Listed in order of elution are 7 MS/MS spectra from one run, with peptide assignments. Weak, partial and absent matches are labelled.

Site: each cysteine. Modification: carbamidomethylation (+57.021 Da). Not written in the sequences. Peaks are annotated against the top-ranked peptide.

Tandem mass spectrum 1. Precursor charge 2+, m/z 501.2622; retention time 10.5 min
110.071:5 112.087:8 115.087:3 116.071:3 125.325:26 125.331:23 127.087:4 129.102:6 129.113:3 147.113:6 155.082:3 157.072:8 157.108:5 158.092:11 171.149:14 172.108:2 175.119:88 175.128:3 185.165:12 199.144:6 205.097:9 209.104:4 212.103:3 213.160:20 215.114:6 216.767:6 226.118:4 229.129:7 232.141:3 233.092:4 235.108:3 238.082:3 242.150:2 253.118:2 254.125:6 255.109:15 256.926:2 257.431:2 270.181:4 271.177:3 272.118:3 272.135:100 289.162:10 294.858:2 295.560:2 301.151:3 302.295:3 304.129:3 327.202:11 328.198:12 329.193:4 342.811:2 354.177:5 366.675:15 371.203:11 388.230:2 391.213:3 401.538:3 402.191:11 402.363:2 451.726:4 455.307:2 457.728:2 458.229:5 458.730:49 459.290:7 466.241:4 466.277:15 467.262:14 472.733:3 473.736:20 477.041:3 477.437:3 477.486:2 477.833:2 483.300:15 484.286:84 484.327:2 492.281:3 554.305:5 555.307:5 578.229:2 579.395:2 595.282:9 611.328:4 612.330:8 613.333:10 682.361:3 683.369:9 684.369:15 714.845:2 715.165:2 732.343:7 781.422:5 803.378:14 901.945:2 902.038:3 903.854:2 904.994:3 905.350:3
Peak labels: 175.119 [y1], 466.241 [y3], 595.282 [y4], 732.343 [y5], 366.675 [y5++], 803.378 [y6], 402.191 [y6++], 451.726 [y7++], 199.144 [b2], 270.181 [b3], 157.108 [y1-H2O], 158.092 [y1-NH3], 171.149 [a2], 110.071 [immonium H], 112.087 [immonium R-NH3], 129.113 [immonium R]
Candidate sequences:
1. VVAHEYQR (fairly confident)
Precursor error: +0.8 ppm | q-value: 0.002 | Observed mass: 1000.510 Da | Order not fixed by the main ion series: Y6-Q7

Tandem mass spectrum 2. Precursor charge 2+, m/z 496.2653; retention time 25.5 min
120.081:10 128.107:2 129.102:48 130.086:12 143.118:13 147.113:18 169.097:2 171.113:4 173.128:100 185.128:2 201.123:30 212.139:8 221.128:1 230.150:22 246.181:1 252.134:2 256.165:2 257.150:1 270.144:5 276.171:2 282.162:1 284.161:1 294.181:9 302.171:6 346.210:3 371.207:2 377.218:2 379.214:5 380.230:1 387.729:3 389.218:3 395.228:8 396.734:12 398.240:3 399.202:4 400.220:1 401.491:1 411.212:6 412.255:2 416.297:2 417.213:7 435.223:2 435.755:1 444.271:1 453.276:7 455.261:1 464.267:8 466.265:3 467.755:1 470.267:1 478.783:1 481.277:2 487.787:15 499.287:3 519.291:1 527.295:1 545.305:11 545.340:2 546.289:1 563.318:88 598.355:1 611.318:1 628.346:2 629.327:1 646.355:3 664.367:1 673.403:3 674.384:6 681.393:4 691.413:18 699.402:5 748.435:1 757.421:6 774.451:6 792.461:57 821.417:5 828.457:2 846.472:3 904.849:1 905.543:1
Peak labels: 147.113 [y1], 416.297 [y3], 545.340 [y4], 674.384 [y5], 821.417 [y6], 411.212 [y6++], 467.755 [y7++], 171.113 [b2], 129.102 [y1-H2O], 130.086 [y1-NH3], 757.421 [y6-CH4SO], 379.214 [y6-CH4SO++], 435.755 [y7-CH4SO++], 143.118 [a2], 464.267 [p-CH4SO++]
Candidate sequences:
1. GLM(+15.99)EELRK (fairly confident)
Precursor error: -0.8 ppm | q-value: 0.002 | Observed mass: 990.516 Da | Order not fixed by the main ion series: L6-R7
Probable co-eluting peptide: SLTKPATFK [z=2] - 201.123 [b2], 294.181 [y2], 302.171 [b3], 395.228 [y3], 466.265 [y4], 563.318 [y5], 598.355 [b6], 691.413 [y6], 699.402 [b7], 792.461 [y7], 846.472 [b8], 905.543 [y8]

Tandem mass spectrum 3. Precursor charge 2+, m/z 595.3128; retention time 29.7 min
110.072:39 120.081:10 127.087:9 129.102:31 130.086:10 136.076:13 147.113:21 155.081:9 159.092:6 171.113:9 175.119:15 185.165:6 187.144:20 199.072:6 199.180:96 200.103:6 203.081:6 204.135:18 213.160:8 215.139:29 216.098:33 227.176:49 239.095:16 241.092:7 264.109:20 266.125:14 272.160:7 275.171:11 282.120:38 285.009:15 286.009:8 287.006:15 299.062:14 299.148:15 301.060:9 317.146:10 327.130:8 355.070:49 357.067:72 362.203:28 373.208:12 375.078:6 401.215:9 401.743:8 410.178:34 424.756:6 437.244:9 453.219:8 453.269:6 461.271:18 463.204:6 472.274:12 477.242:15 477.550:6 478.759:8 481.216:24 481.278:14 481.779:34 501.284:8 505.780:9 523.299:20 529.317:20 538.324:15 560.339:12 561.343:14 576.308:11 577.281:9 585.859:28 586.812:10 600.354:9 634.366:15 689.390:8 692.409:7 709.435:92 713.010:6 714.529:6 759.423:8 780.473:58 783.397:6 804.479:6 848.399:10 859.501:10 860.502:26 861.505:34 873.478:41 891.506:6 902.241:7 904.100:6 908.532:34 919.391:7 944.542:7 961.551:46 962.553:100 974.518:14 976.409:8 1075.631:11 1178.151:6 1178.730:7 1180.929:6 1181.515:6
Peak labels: 175.119 [y1], 477.242 [y4], 576.308 [y5], 689.390 [y6], 873.478 [y8], 437.244 [y8++], 974.518 [y9], 216.098 [b2], 317.146 [b3], 478.759 [y9-H2O++], 199.072 [b2-NH3]
Candidate sequences:
1. SQTPSIVTSNR (fairly confident)
Precursor error: +1.0 ppm | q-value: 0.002 | Observed mass: 1188.611 Da | Order not fixed by the main ion series: S1-Q2, P4-S5, T8-N10

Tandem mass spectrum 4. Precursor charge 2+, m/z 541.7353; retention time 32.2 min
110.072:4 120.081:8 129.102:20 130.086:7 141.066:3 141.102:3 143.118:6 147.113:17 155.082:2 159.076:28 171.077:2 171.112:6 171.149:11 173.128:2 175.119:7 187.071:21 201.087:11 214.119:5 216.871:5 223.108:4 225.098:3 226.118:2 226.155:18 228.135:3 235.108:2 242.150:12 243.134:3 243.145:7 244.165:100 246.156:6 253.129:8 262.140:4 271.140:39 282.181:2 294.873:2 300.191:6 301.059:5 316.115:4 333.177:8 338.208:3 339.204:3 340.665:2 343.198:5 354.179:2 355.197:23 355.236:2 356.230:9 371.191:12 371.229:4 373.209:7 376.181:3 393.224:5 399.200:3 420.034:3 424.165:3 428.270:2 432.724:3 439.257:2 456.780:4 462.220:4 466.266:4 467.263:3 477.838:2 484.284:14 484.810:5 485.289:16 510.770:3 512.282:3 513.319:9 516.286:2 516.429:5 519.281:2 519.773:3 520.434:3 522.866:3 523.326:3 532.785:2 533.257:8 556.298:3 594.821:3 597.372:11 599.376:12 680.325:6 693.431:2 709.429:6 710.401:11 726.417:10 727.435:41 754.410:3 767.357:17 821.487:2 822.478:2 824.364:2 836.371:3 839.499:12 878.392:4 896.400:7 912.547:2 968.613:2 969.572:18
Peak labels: 147.113 [y1], 262.140 [y2], 333.177 [y3], 462.220 [y4], 533.257 [y5], 680.325 [y6], 340.665 [y6++], 767.357 [y7], 896.400 [y8], 187.071 [b2], 316.115 [b3], 129.102 [y1-H2O], 130.086 [y1-NH3], 878.392 [y8-H2O], 159.076 [a2], 120.081 [immonium F]
Candidate sequences:
1. DAESFAEADK (confident)
Precursor error: -0.3 ppm | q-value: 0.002 | Observed mass: 1081.456 Da | Order not fixed by the main ion series: D1-A2

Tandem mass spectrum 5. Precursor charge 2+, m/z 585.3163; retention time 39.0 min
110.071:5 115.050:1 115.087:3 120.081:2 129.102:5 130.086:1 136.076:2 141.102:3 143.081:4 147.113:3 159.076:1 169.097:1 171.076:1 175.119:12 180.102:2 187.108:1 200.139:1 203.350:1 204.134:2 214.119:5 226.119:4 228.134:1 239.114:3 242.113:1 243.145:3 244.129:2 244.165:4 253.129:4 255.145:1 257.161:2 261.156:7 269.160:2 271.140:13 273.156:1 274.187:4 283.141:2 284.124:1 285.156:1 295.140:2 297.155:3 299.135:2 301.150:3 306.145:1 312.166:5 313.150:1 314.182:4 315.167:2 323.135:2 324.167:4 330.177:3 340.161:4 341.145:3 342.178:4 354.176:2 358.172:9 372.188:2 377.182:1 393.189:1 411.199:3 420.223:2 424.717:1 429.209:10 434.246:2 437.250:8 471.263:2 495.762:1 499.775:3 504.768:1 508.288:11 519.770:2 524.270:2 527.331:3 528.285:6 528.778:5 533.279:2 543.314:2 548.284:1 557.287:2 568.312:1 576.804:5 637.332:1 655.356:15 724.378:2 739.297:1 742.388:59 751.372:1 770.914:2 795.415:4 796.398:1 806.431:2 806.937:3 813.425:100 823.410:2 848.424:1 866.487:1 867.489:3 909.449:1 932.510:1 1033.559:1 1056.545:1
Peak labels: no assignments
Candidate sequences: unidentified
Observed mass: 1168.618 Da

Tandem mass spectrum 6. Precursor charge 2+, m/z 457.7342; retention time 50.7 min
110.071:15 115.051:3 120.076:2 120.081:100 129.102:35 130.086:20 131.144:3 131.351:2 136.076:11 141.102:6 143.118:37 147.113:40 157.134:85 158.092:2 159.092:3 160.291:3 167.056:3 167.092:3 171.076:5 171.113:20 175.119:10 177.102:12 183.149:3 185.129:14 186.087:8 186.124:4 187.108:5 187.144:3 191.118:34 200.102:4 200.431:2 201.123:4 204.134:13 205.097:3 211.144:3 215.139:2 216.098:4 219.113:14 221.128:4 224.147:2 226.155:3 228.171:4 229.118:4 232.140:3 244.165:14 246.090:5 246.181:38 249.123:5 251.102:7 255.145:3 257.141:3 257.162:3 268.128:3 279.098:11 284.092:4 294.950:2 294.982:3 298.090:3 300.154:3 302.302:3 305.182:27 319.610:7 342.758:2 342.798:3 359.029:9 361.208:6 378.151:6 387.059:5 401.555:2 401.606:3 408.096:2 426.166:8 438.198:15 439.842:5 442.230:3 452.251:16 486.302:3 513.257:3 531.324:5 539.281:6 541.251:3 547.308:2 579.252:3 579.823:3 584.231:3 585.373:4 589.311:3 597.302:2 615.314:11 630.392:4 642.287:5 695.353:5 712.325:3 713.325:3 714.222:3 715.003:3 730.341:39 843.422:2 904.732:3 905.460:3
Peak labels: 147.113 [y1], 204.134 [y2], 305.182 [y3], 452.251 [y4], 615.314 [y5], 730.341 [y6], 843.422 [y7], 185.129 [b2], 300.154 [b3], 129.102 [y1-H2O], 130.086 [y1-NH3], 186.124 [y2-H2O], 187.108 [y2-NH3], 597.302 [y5-H2O], 712.325 [y6-H2O], 157.134 [a2], 201.123 [internal-ID-CO], 221.128 [internal-FT-CO], 229.118 [internal-ID], 249.123 [internal-FT], 251.102 [internal-DY-CO], 279.098 [internal-DY], 426.166 [internal-DYF], 120.081 [immonium F], 136.076 [immonium Y]
Candidate sequences:
1. AIDYFTGK (confident)
Precursor error: -0.7 ppm | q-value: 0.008 | Observed mass: 913.454 Da | Order not fixed by the main ion series: none

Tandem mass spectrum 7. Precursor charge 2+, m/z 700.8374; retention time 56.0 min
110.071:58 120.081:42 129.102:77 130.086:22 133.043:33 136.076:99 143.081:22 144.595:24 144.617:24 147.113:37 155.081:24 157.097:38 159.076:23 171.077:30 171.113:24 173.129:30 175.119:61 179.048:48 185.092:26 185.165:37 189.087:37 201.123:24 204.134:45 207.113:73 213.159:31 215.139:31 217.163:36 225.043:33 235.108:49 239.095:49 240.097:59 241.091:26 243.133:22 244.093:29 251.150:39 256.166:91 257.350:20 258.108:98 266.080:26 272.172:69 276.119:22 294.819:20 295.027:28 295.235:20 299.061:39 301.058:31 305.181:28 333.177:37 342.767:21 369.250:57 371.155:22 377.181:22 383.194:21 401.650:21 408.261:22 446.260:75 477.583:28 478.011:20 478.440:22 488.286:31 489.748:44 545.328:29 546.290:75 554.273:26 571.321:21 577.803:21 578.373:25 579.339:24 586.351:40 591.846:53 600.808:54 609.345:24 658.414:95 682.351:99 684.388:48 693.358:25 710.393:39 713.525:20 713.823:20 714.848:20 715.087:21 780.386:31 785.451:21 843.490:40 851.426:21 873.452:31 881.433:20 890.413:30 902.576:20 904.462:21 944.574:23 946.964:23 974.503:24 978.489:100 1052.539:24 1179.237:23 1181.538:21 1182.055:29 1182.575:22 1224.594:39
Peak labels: 147.113 [y1], 546.290 [y5], 693.358 [y6], 881.433 [y8], 978.489 [y9], 489.748 [y9++], 189.087 [b2], 276.119 [b3], 129.102 [y1-H2O], 130.086 [y1-NH3], 554.273 [y10-H2O++], 171.077 [b2-H2O], 258.108 [b3-H2O], 120.081 [immonium F]
Candidate sequences:
1. STSFPSTFPSSQK (fairly confident)
Precursor error: -1.2 ppm | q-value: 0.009 | Observed mass: 1399.660 Da | Order not fixed by the main ion series: S1-T2, S6-T7, P9-Q12

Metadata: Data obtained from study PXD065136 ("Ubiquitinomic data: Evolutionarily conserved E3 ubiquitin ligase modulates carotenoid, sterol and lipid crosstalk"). Organism: Phaffia rhodozyma. Digestion of the proteins employed trypsin. MS/MS on Q Exactive HF-X, fragmentation by HCD.